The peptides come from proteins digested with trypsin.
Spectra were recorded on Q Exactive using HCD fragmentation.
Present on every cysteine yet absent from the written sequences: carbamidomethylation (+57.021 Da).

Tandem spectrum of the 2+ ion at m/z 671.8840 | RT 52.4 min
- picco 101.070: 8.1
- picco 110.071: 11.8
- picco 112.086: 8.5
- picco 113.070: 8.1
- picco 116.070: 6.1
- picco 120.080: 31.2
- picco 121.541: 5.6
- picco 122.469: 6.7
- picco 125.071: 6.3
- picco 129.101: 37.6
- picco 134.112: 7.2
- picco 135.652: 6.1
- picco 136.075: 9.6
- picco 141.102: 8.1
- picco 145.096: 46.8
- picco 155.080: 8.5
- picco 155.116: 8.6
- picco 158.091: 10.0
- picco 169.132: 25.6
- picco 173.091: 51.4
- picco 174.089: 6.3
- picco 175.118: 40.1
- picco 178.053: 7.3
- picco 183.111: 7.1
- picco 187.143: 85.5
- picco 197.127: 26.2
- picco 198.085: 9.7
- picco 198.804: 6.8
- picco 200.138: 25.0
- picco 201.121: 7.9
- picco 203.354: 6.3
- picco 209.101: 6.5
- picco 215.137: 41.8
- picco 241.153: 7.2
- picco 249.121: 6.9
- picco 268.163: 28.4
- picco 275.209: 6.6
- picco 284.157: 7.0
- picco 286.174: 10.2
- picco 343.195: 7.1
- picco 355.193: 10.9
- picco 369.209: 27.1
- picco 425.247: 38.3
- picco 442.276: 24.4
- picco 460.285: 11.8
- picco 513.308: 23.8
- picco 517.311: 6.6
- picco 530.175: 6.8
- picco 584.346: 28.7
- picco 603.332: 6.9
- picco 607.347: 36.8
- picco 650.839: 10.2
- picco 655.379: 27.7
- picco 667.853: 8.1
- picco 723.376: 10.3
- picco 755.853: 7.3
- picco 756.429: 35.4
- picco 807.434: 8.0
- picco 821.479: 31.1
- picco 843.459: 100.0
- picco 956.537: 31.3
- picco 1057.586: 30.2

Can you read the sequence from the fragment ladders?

For precursor m/z 671.8840 and charge 2+: neutral mass 1341.753 Da.

y series, read from the C-terminus, beginning at water plus a proton (19.018):
y1 175.118: +156.100 = R
y(n) 442.276: +267.158 = a gap of unknown composition
y(n) 513.308: +71.032 = A
y(n) 584.346: +71.038 = A
y(n) 655.379: +71.033 = A
y(n) 756.429: +101.050 = T
y(n) 843.459: +87.030 = S
y(n) 956.537: +113.078 = L/I
y(n) 1057.586: +101.049 = T
The whole peptide (MH+) lies 285.17 above the last y ion, matching a gap of unknown composition

From the N-terminus, the b series, with one proton (1.007) as its origin:
b2 173.091: +172.084 = possibly A + T
b3 286.174: +113.083 = L/I

Together the steps give {172.084}LTLSTAAA{267.158}R, with each open stretch written as its mass. L is written for L/I.

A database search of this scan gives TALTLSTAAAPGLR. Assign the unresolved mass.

TA accounts for the 172.084 gap (calc. 172.085).
PGL accounts for the 267.158 gap (calc. 267.158).
Its calculated mass is 1341.762 Da, and the precursor gives 1341.753.

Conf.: 99%
Assigned peaks: imm. R-NH3 = 112.086 | a2 = 145.096 | b2-H2O = 155.080 | y1-NH3 = 158.091 | b2 = 173.091 | y1 = 175.118 | int LS-H2O = 183.111 | int LT-CO = 187.143 | int LT-H2O = 197.127 | int LS = 201.121 | int LT = 215.137 | b3-H2O = 268.163 | b3 = 286.174 | b4-H2O = 369.209 | y4-NH3 = 425.247 | y4 = 442.276 | y5 = 513.308 | y6 = 584.346 | y7 = 655.379 | y8 = 756.429 | y9 = 843.459 | y10 = 956.537 | y11 = 1057.586